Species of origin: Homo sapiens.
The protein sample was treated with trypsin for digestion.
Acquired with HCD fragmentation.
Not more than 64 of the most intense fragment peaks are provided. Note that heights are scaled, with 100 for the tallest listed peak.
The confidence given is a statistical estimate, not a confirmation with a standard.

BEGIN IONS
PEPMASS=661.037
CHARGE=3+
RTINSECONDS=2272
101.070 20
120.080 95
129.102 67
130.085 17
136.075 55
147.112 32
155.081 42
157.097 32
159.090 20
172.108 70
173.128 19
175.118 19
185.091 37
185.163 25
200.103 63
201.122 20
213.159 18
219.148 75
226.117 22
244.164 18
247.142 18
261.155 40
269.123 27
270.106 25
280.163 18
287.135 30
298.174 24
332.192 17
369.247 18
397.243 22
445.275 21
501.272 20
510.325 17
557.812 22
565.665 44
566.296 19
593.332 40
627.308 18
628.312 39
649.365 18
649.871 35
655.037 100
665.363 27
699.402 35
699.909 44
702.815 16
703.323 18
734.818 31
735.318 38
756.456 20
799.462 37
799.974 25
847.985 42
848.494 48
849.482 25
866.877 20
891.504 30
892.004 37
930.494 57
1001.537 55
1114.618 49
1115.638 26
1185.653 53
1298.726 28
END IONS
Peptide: QASPSIVIALAGNKADLANK - confident
Mods: none | From protein: Ras-related protein Rab-5B (RAB5B, P61020) | Protein positions: 121-140 | Species: Homo sapiens | Residues whose order the peaks leave open: Q1-A2, S5-I6, G12-D16
Interpreted peaks: 101.070: a1, 129.102: y1-18, 130.085: y1-17, 147.112: y1, 157.097: internal SP-28, 172.108: a2, 173.128: internal SI-28, 185.091: internal SP, 185.163: internal IV-28, 200.103: b2, 201.122: internal SI, 213.159: internal IV, 261.155: y2, 269.123: b3-18, 270.106: b3-17, 280.163: internal PSI-18, 287.135: b3, 298.174: internal PSI, 332.192: y3, 369.247: internal IALA, 397.243: internal PSIV, 445.275: y4, 501.272: y10^2+, 510.325: internal PSIVI, 557.812: y11^2+, 565.665: y17^3+, 566.296: b6-18, 593.332: y12^2+, 649.871: y13^2+, 655.037: precursor-18^3+, 665.363: b7-18, 699.402: y14^2+, 699.909: y14^2+ M+1, 799.462: y16^2+, 847.985: y17^2+, 849.482: b9-18, 891.504: y18^2+, 892.004: y18^2+ M+1, 930.494: y9, 1001.537: y10, 1114.618: y11, 1185.653: y12, 1298.726: y13